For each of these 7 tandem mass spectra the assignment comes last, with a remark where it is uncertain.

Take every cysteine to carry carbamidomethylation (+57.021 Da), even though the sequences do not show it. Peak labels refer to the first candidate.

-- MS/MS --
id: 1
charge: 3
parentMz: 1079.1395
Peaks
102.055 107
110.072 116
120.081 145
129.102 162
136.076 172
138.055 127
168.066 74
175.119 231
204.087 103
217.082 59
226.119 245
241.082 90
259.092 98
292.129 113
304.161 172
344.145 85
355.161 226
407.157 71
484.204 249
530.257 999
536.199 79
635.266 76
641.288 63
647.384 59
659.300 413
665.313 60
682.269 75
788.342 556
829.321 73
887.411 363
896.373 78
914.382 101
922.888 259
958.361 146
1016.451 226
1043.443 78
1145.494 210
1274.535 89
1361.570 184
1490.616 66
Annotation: -
Possible identities: none found
Measured neutral mass: 3234.397 Da

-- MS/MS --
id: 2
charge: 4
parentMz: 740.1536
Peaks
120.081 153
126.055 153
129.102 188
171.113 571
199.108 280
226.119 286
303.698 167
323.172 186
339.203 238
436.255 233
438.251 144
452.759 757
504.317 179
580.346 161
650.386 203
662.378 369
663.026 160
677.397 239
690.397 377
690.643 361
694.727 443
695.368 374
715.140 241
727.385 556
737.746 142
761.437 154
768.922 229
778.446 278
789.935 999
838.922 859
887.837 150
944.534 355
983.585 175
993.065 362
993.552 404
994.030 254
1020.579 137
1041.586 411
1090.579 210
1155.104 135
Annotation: -
Possible identities: not identified
Measured neutral mass: 2956.585 Da

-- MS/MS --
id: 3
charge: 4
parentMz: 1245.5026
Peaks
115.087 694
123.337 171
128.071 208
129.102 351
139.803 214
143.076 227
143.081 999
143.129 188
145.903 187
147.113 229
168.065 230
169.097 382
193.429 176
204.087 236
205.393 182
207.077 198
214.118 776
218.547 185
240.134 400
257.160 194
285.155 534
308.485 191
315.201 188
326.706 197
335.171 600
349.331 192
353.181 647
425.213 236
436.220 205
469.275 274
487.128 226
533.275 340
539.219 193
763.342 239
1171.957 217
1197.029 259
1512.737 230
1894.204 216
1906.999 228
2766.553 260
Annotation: -
Possible identities: unassigned
Measured neutral mass: 4977.981 Da

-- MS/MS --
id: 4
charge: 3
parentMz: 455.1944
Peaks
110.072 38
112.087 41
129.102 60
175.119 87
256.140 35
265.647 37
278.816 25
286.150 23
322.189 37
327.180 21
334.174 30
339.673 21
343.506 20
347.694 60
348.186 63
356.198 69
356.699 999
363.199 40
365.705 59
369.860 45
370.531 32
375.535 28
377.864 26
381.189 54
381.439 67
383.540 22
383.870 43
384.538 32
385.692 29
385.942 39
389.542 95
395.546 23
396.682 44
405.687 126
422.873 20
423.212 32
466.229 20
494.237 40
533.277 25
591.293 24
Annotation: -
Possible identities: unassigned
Measured neutral mass: 1362.561 Da

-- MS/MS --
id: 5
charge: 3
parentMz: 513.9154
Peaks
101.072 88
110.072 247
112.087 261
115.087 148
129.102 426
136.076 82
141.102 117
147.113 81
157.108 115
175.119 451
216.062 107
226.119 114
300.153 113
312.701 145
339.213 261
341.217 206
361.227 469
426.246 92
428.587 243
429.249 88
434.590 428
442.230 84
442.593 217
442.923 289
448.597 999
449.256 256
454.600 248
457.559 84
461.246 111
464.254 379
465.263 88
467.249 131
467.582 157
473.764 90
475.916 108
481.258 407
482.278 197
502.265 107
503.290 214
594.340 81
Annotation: -
Possible identities: no confident match
Measured neutral mass: 1538.724 Da

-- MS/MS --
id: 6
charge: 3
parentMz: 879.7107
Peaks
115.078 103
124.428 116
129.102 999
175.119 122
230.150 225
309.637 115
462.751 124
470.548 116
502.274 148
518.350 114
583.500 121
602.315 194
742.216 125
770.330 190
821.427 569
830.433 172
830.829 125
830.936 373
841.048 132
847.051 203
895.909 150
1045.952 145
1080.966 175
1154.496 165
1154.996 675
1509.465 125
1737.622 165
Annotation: -
Possible identities: unknown
Measured neutral mass: 2636.110 Da

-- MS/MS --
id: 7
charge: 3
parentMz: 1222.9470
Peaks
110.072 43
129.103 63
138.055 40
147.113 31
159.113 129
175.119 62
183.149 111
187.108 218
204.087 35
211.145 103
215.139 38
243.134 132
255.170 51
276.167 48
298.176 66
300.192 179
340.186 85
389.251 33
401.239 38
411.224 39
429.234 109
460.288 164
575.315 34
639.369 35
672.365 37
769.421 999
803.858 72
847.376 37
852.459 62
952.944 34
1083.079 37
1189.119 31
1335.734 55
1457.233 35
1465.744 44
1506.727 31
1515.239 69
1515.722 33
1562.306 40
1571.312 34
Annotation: -
Possible identities: unassigned
Measured neutral mass: 3665.819 Da

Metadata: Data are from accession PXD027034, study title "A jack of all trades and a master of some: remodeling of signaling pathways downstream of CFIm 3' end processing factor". Organism(s): Homo sapiens. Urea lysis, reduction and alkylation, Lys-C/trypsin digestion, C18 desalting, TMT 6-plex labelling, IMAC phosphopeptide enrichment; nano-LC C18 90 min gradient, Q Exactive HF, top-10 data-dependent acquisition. MS used: Q Exactive HF.